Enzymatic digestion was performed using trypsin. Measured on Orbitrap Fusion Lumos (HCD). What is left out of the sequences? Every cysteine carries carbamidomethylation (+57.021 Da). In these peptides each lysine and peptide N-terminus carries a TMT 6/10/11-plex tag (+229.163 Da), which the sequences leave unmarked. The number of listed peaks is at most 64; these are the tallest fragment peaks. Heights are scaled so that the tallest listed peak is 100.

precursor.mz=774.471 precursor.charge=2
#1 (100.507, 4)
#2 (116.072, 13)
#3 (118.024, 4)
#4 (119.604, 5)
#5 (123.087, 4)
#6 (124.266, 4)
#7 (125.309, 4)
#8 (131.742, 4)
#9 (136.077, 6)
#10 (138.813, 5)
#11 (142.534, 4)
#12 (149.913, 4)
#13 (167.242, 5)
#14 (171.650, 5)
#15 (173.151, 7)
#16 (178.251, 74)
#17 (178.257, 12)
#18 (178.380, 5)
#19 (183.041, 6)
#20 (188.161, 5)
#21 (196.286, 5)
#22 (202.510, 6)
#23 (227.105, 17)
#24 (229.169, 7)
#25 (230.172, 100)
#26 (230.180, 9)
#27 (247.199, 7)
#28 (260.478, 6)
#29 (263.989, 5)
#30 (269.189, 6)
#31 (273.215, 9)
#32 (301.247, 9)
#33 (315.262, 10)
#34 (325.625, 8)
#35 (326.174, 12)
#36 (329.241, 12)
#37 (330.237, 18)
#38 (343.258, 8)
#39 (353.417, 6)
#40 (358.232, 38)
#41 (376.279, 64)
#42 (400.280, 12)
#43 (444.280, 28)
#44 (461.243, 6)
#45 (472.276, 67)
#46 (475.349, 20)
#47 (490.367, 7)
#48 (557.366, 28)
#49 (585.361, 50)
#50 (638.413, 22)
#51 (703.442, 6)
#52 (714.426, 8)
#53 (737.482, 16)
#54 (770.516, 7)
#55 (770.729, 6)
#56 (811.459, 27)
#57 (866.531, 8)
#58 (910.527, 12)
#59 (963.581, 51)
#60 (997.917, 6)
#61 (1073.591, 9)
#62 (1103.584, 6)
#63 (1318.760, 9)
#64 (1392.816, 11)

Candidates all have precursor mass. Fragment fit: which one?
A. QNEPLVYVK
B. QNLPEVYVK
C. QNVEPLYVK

The answer is B. The counts of b and y ions that match are 9 for A, 12 for B and 7 for C.

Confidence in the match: high, 99%
Assigned peaks:
376.279 y1
475.349 y2
638.413 y3
737.482 y4
866.531 y5
963.581 y6
358.232 b1
472.276 b2
585.361 b3
811.459 b5
910.527 b6
1073.591 b7
330.237 a1
444.280 a2
557.366 a3
227.105 int PE
326.174 int PEV
136.077 imm. Y
230.172 whole tag